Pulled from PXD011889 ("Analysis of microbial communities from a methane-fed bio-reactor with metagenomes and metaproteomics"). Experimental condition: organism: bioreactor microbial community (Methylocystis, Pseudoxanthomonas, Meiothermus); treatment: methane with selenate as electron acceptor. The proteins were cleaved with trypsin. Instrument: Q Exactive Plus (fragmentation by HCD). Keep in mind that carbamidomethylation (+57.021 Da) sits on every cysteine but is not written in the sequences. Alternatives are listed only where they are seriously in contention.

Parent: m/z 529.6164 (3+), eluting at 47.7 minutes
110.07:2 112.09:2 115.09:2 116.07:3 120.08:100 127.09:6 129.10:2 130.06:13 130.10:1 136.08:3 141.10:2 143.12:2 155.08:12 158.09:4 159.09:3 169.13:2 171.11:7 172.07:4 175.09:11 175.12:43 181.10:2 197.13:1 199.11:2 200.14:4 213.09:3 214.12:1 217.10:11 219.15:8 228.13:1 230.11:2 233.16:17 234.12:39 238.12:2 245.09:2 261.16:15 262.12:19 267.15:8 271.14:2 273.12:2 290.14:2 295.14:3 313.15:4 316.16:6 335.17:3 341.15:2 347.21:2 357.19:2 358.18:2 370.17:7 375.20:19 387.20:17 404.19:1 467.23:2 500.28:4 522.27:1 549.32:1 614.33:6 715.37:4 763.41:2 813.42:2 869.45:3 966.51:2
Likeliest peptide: NFLFVPGPTNLPDR
Estimated probability: 99%
Runners-up: nothing close
Mods: none
Elemental formula: C74H111N19O20
Calculated mass: 1585.8253 Da
Precursor mass error: +1.3 ppm
Explained intensity: 78%
Bond coverage: 10 of 13
Neutral mass: 1585.827 Da
Ion assignments:
120.08: Imm-F
175.12: y1
234.12: a2
375.20: b3
262.12: b2
233.16: FL-28 internal
387.20: y3
261.16: FL internal
155.08: PG internal
171.11: PT-28 internal
370.17: y3-17
127.09: PG-28 internal
614.33: y5
500.28: y4
715.37: y6
200.14: NL-28 internal
158.09: y1-17
313.15: PTN internal
869.45: y8
213.09: PD internal
358.18: b3-17
199.11: PT internal
181.10: PT-18 internal
357.19: b3-18
169.13: VP-28 internal
245.09: b2-17
467.23: PGPTN internal
112.09: Imm-R-17
273.12: y2-17
347.21: a3
290.14: y2
228.13: NL internal
522.27: b4
197.13: VP internal